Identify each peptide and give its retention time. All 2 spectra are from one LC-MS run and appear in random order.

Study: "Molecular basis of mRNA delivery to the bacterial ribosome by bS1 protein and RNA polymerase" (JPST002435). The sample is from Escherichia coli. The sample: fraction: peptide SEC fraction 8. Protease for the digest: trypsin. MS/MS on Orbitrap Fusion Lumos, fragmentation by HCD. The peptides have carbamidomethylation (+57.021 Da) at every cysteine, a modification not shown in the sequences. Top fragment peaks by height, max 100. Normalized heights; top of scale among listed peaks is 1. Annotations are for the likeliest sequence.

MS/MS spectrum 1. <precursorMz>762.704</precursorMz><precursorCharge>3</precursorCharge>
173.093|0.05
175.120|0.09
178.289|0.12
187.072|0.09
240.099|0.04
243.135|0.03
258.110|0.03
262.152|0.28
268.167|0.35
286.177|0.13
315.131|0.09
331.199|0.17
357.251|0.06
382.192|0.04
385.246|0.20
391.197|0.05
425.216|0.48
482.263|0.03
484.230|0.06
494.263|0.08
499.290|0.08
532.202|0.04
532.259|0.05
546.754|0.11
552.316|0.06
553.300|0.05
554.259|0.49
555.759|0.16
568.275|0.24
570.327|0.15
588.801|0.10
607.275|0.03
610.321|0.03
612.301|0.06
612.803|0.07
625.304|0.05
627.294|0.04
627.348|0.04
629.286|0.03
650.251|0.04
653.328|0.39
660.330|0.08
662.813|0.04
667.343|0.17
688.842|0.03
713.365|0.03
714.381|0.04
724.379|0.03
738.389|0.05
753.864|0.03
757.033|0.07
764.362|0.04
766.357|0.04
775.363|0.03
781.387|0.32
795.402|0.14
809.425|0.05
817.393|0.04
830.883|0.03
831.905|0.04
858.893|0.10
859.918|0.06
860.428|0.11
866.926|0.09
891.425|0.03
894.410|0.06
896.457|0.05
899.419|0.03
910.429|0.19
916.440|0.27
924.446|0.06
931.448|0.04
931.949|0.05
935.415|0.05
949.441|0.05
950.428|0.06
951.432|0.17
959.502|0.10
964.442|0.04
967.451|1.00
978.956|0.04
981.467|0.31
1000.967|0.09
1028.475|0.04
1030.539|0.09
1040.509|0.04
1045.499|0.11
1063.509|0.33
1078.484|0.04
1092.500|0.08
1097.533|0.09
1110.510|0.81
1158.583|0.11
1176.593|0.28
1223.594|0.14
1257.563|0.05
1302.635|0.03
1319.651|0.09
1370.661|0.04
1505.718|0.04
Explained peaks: {"175.12": "y1 +R", "262.15": "y2 +S", "425.22": "y3 +Y", "554.26": "y4 +E", "653.33": "y5 +V", "781.39": "y6 +Q", "391.20": "y6²⁺", "910.43": "y7 +E", "967.45": "y8 +G", "484.23": "y8²⁺", "1110.51": "y9 +E[Methyl]", "555.76": "y9²⁺", "1223.59": "y10 +L", "612.30": "y10²⁺", "1370.66": "y11 +F", "858.89": "y15²⁺", "894.41": "y16²⁺ +A", "951.43": "y17²⁺ +N", "1000.97": "y18²⁺ +V", "173.09": "b2 +AT", "286.18": "b3 +I", "385.25": "b4 +V", "499.29": "b5 +N", "570.33": "b6 +A", "627.35": "b7 +G", "714.38": "b8 +S", "916.44": "b10 +SD", "1063.51": "b11 +F", "1176.59": "b12 +L", "1319.65": "b13 +E[Methyl]", "1505.72": "b15 +GE", "764.36": "y6-NH3", "382.19": "y6-H2O²⁺", "949.44": "y8-H2O", "950.43": "y8-NH3", "1092.50": "y9-H2O", "546.75": "y9-H2O²⁺", "268.17": "b3-H2O", "482.26": "b5-NH3", "552.32": "b6-H2O", "553.30": "b6-NH3", "610.32": "b7-NH3", "899.42": "b10-NH3", "1045.50": "b11-H2O", "1158.58": "b12-H2O", "1302.64": "b13-NH3", "357.25": "a4", "757.03": "parent-NH3³⁺", "187.07": "int. GE", "240.10": "int. EQ-H2O", "258.11": "int. EQ", "315.13": "int. GEQ", "612.80": "y10²⁺ 13C"}
Interpretation: ATIVNAGSSDFLE[Methyl]GEQVEYSR, 90%
tR = 62.9 min

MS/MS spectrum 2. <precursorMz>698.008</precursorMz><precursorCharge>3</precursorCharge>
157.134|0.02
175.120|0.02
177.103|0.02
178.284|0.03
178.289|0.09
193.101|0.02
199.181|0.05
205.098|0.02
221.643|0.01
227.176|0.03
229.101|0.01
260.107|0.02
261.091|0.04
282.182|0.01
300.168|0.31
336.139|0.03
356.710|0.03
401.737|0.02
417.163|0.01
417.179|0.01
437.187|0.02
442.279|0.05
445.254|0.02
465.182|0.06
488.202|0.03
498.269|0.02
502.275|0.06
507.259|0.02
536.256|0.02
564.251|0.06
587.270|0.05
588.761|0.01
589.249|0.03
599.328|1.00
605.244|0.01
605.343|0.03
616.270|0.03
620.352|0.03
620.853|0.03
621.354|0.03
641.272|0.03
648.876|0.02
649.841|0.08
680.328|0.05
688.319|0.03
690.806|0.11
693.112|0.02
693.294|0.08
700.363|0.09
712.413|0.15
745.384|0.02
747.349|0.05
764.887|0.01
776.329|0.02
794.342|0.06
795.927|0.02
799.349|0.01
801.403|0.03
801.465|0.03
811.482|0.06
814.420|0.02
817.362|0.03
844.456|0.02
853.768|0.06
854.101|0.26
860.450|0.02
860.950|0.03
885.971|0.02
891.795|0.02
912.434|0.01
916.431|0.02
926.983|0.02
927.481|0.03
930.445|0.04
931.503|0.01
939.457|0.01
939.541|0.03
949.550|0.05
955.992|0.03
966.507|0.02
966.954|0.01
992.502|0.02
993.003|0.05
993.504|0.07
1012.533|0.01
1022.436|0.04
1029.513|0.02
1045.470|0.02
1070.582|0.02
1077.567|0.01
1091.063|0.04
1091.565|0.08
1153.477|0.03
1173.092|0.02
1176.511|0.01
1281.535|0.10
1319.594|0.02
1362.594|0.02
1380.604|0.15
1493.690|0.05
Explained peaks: {"175.12": "y1 +R", "445.25": "y5", "502.28": "y6 +G", "599.33": "y7 +P", "300.17": "y7²⁺", "712.41": "y8 +I", "356.71": "y8²⁺", "811.48": "y9 +V", "939.54": "y10 +Q", "1070.58": "y11 +M", "649.84": "y13²⁺ +PM", "700.36": "y14²⁺ +T", "764.89": "y15²⁺ +E", "814.42": "y16²⁺ +V", "205.10": "b2 +GF", "336.14": "b3 +M", "465.18": "b4 +E", "564.25": "b5 +V", "693.29": "b6 +E", "794.34": "b7 +T", "1022.44": "b9 +PM", "1153.48": "b10 +M", "1281.54": "b11 +Q", "1380.60": "b12 +V", "1493.69": "b13 +I", "776.33": "b7-H2O", "1362.59": "b12-H2O", "177.10": "a2", "437.19": "a4", "536.26": "a5", "229.10": "int. PM", "260.11": "int. MQ", "261.09": "int. ME", "488.20": "int. PMMQ", "587.27": "int. PMMQV"}
Interpretation: GFMEVETPMMQVIPGGAAAR, 99%
tR = 78.6 min